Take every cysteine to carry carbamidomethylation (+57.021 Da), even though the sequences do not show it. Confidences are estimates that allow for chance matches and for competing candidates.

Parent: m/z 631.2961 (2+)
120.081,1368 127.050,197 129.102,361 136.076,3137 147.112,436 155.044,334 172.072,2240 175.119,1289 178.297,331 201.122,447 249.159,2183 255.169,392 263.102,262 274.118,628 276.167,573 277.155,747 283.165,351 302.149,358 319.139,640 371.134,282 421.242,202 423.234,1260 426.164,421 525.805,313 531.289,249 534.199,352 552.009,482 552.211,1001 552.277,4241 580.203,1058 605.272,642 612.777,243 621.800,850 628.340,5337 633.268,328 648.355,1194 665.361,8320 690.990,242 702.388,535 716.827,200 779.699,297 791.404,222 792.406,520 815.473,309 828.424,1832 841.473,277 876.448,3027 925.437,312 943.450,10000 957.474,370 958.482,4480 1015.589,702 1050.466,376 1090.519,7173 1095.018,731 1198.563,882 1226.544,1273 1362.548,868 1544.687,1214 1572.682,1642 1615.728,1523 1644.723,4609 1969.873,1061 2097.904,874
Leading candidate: GNFN[Deamidated]YIEFTR (confident, 99%)
Theoretical neutral mass: 1260.5775 Da
Precursor mass error: +0.1 ppm
Share of listed intensity explained: 53%
Measured neutral mass: 1260.578 Da
Matched peaks:
- F immonium, 120.081
- Y immonium, 136.076
- b2-NH3+, 155.044
- b2+, 172.072
- y1+, 175.119
- int. YI-CO, 249.159
- int. FN[Deamidated], 263.102
- y2+, 276.167
- int. YI, 277.155
- b3+, 319.139
- y3+, 423.234
- int. FN[Deamidated]Y, 426.164
- y4+, 552.277
- b5-NH3+, 580.203
- y5+, 665.361
- y6+, 828.424
- y7-H2O+, 925.437
- y7+, 943.450
- y8+, 1090.519

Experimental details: The sample was prepared from Homo sapiens. Affinity purification-mass spectrometry of Twin-Strep-tagged PD-1 expressed in Jurkat T cells to define the PD-1 interactome after contact with Raji B cells, with or without PD-L1 and the superantigen SEE. Cells were lysed before or 2 and 5 min after contact, with untagged PD-1 Jurkat cells as specificity controls, in three biological replicates. The runs here are peak lists from data-dependent runs used for spectral library building. Recorded for this sample: strain: Jurkat T cells with Raji B cells; material: cell lysate; extract: Strep-Tactin affinity purification of PD-1 complexes. Proteolysis: trypsin. Source instrument: Orbitrap Fusion Lumos. Fragment peaks have been charge-reduced to 1+ wherever their charge could be determined.